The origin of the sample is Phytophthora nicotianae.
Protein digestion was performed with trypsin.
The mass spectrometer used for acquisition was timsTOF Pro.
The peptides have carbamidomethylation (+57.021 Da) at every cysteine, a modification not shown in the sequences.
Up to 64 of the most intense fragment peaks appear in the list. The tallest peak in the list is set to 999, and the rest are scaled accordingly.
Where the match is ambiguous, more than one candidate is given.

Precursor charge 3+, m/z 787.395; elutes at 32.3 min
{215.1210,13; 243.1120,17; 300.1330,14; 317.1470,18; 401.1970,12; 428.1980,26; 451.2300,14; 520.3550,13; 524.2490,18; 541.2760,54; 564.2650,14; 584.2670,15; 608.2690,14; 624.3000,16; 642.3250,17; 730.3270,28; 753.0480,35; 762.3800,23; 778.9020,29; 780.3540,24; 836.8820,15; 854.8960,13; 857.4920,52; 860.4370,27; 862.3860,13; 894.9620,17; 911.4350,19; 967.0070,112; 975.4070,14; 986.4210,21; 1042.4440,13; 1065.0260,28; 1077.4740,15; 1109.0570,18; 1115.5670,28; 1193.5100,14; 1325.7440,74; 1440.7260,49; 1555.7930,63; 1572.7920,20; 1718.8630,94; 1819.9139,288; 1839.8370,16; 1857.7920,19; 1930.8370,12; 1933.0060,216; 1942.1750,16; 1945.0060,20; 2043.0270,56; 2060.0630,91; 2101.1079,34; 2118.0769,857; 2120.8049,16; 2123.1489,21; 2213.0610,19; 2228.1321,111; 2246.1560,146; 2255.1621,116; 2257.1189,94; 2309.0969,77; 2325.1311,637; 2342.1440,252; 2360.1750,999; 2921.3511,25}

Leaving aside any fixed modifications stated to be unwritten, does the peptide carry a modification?
No reportable modification.

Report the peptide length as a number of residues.
Its length is 20 residues.

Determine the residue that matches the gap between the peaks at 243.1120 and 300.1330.
The distance between the peaks is 57.0210, which fits the residue mass of glycine (G), 57.0215.

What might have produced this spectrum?
NQGQLTYDDFHALHEAFILK
Estimated confidence: 99%
Other possibilities: none found

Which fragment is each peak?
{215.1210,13 none; 243.1120,17 b2; 300.1330,14 b3; 317.1470,18 none; 401.1970,12 none; 428.1980,26 b4; 451.2300,14 internal-ALHE; 520.3550,13 y4; 524.2490,18 b5-NH3; 541.2760,54 b5; 564.2650,14 none; 584.2670,15 none; 608.2690,14 none; 624.3000,16 none; 642.3250,17 b6; 730.3270,28 none; 753.0480,35 none; 762.3800,23 none; 778.9020,29 none; 780.3540,24 none; 836.8820,15 none; 854.8960,13 none; 857.4920,52 y7; 860.4370,27 none; 862.3860,13 none; 894.9620,17 none; 911.4350,19 none; 967.0070,112 y16 2+; 975.4070,14 none; 986.4210,21 none; 1042.4440,13 none; 1065.0260,28 none; 1077.4740,15 none; 1109.0570,18 none; 1115.5670,28 none; 1193.5100,14 none; 1325.7440,74 y11; 1440.7260,49 none; 1555.7930,63 y13; 1572.7920,20 none; 1718.8630,94 y14; 1819.9139,288 y15; 1839.8370,16 none; 1857.7920,19 none; 1930.8370,12 none; 1933.0060,216 y16; 1942.1750,16 none; 1945.0060,20 none; 2043.0270,56 y17-H2O; 2060.0630,91 none; 2101.1079,34 none; 2118.0769,857 y18; 2120.8049,16 none; 2123.1489,21 none; 2213.0610,19 none; 2228.1321,111 y19-H2O; 2246.1560,146 y19; 2255.1621,116 none; 2257.1189,94 none; 2309.0969,77 none; 2325.1311,637 none; 2342.1440,252 none; 2360.1750,999 p; 2921.3511,25 none}

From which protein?
Mitochondrial Carrier (MC) Family (AM587_10010951, W2IVK9), residues 78 to 97.

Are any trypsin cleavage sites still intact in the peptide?
None were missed.

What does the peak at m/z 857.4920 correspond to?
m/z 857.4920 is due to y7, that is, the last 7 residues (HEAFILK), charge 1+.

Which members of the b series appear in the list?
b2, b3, b4, b5 and b6.